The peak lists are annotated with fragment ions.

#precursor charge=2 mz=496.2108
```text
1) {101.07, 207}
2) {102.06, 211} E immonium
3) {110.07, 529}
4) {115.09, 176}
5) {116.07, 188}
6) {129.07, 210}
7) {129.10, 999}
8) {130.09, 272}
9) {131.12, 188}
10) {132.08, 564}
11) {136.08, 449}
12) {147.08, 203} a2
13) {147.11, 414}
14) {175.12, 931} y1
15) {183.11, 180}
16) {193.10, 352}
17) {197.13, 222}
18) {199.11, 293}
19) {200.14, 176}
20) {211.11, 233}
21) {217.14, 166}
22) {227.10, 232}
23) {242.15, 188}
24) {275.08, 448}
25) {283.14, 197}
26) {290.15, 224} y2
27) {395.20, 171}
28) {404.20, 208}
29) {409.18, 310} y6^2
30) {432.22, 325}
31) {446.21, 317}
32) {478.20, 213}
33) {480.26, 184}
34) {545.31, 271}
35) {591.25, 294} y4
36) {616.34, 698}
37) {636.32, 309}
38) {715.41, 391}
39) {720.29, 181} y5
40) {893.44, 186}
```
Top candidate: SSPEWDDR
ID confidence: 99%
Modifications: none
Formula: C41H58N12O17
Precursor error: +2.8 ppm
Matched intensity: 19%
Bonds covered: 5 of 7
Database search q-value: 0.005
Neutral mass: 990.407 Da
Cleavage: one end was not made by the enzyme
Order taken from the database: W5-D6

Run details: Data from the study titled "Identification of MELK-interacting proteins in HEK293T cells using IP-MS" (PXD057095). Sampled organism(s): Homo sapiens. Experimental condition: strain: HEK293T; material: cell lysate; extract: anti-FLAG immunoprecipitate, 3×FLAG peptide eluate; time: 48 h after transfection. Proteins were subjected to digestion with trypsin. Spectra were recorded on Q Exactive HF using HCD fragmentation.